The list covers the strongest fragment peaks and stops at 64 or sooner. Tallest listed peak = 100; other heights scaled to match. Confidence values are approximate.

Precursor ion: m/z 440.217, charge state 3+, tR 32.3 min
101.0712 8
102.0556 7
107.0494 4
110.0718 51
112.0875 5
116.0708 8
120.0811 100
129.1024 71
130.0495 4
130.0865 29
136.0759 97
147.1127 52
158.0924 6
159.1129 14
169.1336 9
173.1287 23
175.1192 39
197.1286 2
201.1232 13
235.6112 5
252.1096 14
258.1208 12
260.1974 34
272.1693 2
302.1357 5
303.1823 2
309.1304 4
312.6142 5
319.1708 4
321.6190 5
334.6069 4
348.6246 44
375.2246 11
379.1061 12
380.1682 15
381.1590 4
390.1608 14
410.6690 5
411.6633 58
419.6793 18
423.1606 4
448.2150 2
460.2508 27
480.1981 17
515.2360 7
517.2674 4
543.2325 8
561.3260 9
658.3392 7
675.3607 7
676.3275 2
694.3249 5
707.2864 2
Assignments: 136.0759 (immonium Y), 129.1024 (y1-H2O), 147.1127 (y1), 110.0718 (immonium H), 260.1974 (y2), 130.0865 (y1-NH3), 380.1682 (b5), 252.1096 (b3), 375.2246 (y3), 561.3260 (y5), 543.2325 (b6), 658.3392 (y6-NH3), 515.2360 (a6), 302.1357 (int SVD), 309.1304 (b4)
Leading candidate: GGHGAYTNSVDLK
Confidence: 99%
Runners-up: nothing close
Calculated mass: 1317.6313 Da
Backbone bonds with an ion: 8 of 12
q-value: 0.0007
Measured neutral mass: 1317.629 Da
Stretches of unproven order: G1-H3, T7-N8, S9-V10

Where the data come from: The sample was prepared from Arabidopsis thaliana. Experimental condition: strain: Col-0; material: roots; treatment: naphthyl acetic acid; dose: 5 µM; time: 3 days after treatment (17 days growth); medium: 0.3x Murashige and Skoog, 1% sucrose, liquid; extract: anti-GFP co-immunoprecipitation of crosslinked microsomes. Cleavage enzyme: trypsin. Acquisition was done on Q Exactive.